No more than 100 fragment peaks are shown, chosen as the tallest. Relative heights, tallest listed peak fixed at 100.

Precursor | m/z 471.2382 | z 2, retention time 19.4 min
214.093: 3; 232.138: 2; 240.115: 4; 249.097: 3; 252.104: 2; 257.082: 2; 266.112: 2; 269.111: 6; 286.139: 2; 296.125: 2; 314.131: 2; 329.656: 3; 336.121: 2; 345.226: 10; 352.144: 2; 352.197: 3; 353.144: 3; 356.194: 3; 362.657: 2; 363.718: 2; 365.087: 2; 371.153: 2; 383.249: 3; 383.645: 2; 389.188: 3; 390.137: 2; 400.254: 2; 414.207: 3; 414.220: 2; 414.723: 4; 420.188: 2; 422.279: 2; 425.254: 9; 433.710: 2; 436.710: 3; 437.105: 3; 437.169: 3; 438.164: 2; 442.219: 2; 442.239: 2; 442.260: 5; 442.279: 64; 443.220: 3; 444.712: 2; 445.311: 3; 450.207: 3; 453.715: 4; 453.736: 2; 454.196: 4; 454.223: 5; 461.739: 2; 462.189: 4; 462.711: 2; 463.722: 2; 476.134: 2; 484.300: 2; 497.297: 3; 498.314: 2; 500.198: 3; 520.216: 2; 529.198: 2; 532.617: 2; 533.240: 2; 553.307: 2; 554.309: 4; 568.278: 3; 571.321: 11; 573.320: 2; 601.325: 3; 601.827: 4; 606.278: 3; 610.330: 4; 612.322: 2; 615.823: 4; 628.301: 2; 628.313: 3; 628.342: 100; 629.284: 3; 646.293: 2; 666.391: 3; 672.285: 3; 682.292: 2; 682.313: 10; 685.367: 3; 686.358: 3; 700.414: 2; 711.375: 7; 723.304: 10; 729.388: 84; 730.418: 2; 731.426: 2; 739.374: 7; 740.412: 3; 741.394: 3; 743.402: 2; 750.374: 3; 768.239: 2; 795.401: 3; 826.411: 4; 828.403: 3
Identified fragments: y2 +GR at 232.138; y3 +L at 345.226; y4 +P at 442.279; y5 +E at 571.321; y6 +G at 628.342; y7 +T at 729.388; b3 +DPT at 314.131; b4 +G at 371.153; b5 +E at 500.198; y4-NH3 at 425.254; y5-H2O at 553.307; y6-H2O at 610.330; y7-H2O at 711.375; y7-H2O++ at 356.194; b3-H2O at 296.125; b4-H2O at 353.144; a3 at 286.139
Suggested sequence: DPTGEPLGR (prob. 99%)
Modifications: none
Chemical formula: C39H64N12O15
Theoretical neutral mass: 940.4614 Da
Matched intensity: 56%
Measured neutral mass: 940.462 Da

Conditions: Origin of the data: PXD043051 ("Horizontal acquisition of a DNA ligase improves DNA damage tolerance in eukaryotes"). The sample was taken from Adineta vaga. Recorded for this sample: material: whole animal soluble protein extract. Protein digestion was performed with trypsin. Note that the instrument was timsTOF Pro.